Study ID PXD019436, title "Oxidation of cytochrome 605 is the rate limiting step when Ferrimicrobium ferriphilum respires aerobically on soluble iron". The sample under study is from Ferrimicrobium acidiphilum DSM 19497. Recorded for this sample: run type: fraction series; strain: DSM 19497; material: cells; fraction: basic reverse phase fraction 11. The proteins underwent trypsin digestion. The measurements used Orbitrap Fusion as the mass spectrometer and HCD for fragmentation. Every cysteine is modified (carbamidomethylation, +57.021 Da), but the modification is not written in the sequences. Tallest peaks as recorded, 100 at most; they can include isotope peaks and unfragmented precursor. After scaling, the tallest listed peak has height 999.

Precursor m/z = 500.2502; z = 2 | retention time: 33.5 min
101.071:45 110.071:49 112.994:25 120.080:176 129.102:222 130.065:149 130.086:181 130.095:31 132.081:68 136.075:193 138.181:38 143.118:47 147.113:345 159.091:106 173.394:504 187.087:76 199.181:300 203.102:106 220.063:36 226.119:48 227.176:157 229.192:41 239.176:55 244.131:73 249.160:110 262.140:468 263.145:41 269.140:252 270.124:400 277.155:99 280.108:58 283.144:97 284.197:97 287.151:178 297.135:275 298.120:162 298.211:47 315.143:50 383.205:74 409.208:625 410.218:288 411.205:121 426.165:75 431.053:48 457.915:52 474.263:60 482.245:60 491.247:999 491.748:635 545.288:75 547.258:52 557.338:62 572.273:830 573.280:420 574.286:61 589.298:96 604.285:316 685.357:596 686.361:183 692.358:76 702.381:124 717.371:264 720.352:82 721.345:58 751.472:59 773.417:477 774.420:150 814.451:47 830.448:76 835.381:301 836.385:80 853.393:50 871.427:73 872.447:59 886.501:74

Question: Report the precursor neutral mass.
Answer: It comes to 998.486 Da, via (m/z − 1.00728) × 2.

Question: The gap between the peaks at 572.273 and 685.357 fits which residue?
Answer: They sit 113.084 apart, and that matches leucine or isoleucine (L/I) (residue mass 113.084).

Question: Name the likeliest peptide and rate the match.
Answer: QWLYFDK [firm]

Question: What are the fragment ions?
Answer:
101.07	a1
120.08	imm. F
129.10	y1-H2O
130.09	y1-NH3
136.08	imm. Y
147.11	y1
159.09	imm. W
244.13	y2-H2O
249.16	LY-CO internal
262.14	y2
263.15	y2 M+1
277.16	LY internal
287.15	a2
297.14	b2-H2O
298.12	b2-NH3
315.14	b2
409.21	y3
410.22	b3-H2O
411.21	b3-NH3
426.17	YFD internal
491.25	p-H2O 2+
491.75	p-H2O 2+ M+1
572.27	y4
573.28	y4 M+1
574.29	y4 M+2
685.36	y5
686.36	y5 M+1
720.35	b5-H2O
721.35	b5-NH3
835.38	b6-H2O
836.39	b6-H2O M+1
853.39	b6
871.43	y6

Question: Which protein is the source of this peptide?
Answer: Type I restriction enzyme EcoKI subunit R (FEAC_19760, A0A0D8FT05), residues 1294 to 1300.

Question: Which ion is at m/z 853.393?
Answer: The ion at m/z 853.393 is b6, corresponding to the first 6 residues (QWLYFD), charge 1+.

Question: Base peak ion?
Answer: The peak at m/z 491.247 belongs to p-H2O 2+, i.e. the whole peptide after loss of water.

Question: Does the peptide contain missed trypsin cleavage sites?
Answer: Missed cleavages: none.